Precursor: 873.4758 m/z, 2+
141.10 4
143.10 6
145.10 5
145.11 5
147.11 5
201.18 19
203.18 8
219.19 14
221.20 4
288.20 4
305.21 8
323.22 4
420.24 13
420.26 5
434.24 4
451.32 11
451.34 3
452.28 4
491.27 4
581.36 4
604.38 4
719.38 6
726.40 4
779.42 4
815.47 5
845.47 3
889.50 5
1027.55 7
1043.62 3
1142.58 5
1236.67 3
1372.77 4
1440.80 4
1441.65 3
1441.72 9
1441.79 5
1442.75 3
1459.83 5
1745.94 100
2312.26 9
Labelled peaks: 420.24 (b_1) | 451.32 (y_1) | 491.27 (b_2) | 719.38 (b_4) | 726.40 (y_4) | 889.50 (b_6) | 1027.55 (y_7) | 1142.58 (y_8) | 1745.94 (parent)
Candidate: [iTRAQ8plex]-DAIDGIMGSMK[iTRAQ8plex] (confident)
PTMs: an iTRAQ 8-plex tag on the N-terminus and an iTRAQ 8-plex tag on K11
Monoisotopic mass: 1744.9313 Da
Error: +3.3 ppm
Explained intensity: 47%
Bonds covered: 7 of 10
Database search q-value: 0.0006
Neutral mass: 1744.937 Da

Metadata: Biological source: Arachis hypogaea. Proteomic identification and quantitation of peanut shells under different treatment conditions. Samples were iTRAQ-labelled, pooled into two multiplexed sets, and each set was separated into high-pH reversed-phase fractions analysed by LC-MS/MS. Digestion protease: trypsin. Data were collected on TripleTOF 5600.